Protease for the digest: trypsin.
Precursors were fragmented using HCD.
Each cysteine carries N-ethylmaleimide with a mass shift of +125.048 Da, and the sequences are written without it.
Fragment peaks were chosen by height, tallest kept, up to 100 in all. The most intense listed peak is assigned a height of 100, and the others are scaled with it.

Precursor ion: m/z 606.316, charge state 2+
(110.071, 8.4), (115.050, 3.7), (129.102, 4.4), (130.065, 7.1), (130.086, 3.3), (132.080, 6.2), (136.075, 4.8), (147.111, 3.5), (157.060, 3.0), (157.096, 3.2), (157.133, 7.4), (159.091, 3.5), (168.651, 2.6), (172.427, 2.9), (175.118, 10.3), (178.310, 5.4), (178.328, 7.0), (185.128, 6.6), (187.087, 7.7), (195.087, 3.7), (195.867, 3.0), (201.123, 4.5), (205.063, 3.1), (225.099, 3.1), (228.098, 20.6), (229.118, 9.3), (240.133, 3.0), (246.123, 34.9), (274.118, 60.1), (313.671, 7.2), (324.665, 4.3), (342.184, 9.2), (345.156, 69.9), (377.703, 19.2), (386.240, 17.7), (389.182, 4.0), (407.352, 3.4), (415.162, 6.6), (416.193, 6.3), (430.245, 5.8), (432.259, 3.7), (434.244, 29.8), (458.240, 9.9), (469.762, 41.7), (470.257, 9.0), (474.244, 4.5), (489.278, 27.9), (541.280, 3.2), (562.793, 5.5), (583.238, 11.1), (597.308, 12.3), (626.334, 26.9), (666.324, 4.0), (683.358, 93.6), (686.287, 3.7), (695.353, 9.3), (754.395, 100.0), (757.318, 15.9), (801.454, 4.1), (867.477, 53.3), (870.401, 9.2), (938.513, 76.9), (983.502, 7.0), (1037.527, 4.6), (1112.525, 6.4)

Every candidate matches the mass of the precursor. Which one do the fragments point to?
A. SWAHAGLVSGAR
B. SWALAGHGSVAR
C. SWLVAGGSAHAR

Answer: B

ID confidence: 99%
Fragment ions: 110.071 H immonium, 157.133 int(AL-CO), 159.091 W immonium, 175.118 y(1), 185.128 int(AL), 195.087 int(GH), 246.123 a(2), 274.118 b(2), 313.671 y(6)²⁺, 342.184 y(7)²⁺, 345.156 b(3), 377.703 y(8)²⁺, 430.245 a(4), 432.259 y(4), 434.244 y(9)²⁺, 458.240 b(4), 469.762 y(10)²⁺, 489.278 y(5), 562.793 y(11)²⁺, 597.308 prec-H2O²⁺, 626.334 y(6), 666.324 y(7)-NH3, 683.358 y(7), 754.395 y(8), 867.477 y(9), 938.513 y(10), 1037.527 b(11)